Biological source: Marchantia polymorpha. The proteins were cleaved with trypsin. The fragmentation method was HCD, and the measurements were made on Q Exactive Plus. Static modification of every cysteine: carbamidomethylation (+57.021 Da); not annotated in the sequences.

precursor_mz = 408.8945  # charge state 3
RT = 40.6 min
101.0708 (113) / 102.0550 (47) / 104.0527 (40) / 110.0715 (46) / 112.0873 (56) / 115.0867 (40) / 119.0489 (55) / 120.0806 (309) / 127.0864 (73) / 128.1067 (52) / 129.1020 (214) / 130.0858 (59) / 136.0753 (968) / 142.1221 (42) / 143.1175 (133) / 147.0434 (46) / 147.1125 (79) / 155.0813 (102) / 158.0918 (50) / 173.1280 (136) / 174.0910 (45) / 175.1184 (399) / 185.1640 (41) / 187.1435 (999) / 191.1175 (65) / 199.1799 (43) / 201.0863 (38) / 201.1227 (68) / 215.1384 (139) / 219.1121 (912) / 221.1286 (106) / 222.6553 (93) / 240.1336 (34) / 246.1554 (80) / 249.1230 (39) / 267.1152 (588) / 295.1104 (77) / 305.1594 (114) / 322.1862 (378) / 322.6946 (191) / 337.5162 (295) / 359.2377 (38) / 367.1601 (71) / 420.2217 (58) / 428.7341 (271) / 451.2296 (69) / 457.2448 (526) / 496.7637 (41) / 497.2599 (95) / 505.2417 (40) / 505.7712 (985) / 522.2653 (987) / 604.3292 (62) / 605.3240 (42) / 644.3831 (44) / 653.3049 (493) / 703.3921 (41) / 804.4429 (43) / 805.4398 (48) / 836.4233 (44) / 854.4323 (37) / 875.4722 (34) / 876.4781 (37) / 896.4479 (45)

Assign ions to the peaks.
{"175.1184": "y1 +R", "222.6553": "y3++ +IR", "644.3831": "y5 +AE", "322.6946": "y5++", "428.7341": "y7++ +PD", "457.2448": "y8++ +G", "505.7712": "y9++ +P", "337.5162": "y9+++", "215.1384": "b2 +TI", "158.0918": "y1-NH3", "420.2217": "y7-NH3++", "896.4479": "y8-NH3", "496.7637": "y9-H2O++", "497.2599": "y9-NH3++", "187.1435": "a2", "367.1601": "int(PGPD)", "102.0550": "imm E", "112.0873": "imm R-NH3"}

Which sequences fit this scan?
{"TIPGPDAEIRR": "almost certain, 99%"}